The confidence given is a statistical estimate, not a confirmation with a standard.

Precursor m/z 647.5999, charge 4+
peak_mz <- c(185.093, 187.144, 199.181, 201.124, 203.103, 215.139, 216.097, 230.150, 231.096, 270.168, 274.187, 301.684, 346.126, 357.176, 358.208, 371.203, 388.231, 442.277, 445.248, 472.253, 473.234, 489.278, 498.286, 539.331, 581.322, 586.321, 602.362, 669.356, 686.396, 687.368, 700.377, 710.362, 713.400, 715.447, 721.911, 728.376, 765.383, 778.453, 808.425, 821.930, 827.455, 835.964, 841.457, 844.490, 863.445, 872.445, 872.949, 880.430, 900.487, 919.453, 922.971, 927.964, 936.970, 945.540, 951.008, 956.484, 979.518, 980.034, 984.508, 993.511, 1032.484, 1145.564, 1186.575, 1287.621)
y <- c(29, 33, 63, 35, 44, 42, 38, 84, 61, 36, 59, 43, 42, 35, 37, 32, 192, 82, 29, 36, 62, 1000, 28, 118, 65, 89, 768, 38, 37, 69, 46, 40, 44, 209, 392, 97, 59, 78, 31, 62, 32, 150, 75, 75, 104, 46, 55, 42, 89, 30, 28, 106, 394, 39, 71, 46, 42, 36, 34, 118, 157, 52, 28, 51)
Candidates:
1) TKQDLTTEDIPRMITEIITNVR, near certain
Elemental formula: C110H191N31O38S
Calculated monoisotopic mass: 2586.3687 Da
Precursor mass error: +0.7 ppm
Matched intensity: 85%
Bonds covered: 17 of 21
Protein match: Vitellogenin (NEMVEDRAFT_v1g205229, A7S177)
Taxon: Nematostella vectensis
Order not fixed by the main ion series: T1-K2, P11-M13, V21-R22
Ion assignments: [(489.278, "y4"), (602.362, "y5"), (936.970, "b16^2"), (721.911, "y12^2"), (715.447, "y6"), (388.231, "y3"), (1032.484, "b9"), (835.964, "y14^2"), (993.511, "b17^2"), (927.964, "b16-18^2"), (863.445, "b15-18^2"), (728.376, "int. PRMITE"), (586.321, "b5"), (900.487, "y15^2"), (230.150, "b2"), (778.453, "y13^2"), (844.490, "y7"), (951.008, "y16^2"), (687.368, "b6"), (473.234, "b4"), (821.930, "b14^2"), (231.096, "int. TE"), (765.383, "b13^2"), (274.187, "y2"), (872.949, "b15^2 13C"), (1145.564, "b10"), (700.377, "b18^3"), (872.445, "b15^2"), (203.103, "int. TT"), (713.400, "y12-17^2"), (301.684, "y5^2"), (346.126, "int. TED"), (215.139, "int. LT"), (945.540, "y8"), (669.356, "b6-18"), (216.097, "int. TN"), (358.208, "b3"), (472.253, "y4-17"), (357.176, "int. QDL"), (984.508, "b17-18^2"), (187.144, "int. LT-28"), (371.203, "y3-17"), (827.455, "y7-17"), (185.093, "int. TT-18"), (498.286, "int. IPRM")]

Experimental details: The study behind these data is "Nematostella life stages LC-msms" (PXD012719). The sample was prepared from Nematostella vectensis. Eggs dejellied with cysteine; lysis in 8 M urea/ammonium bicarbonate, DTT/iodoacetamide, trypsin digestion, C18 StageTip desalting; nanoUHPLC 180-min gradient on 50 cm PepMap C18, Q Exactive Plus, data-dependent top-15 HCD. Digestion of the proteins employed trypsin. How were the ions fragmented? By HCD.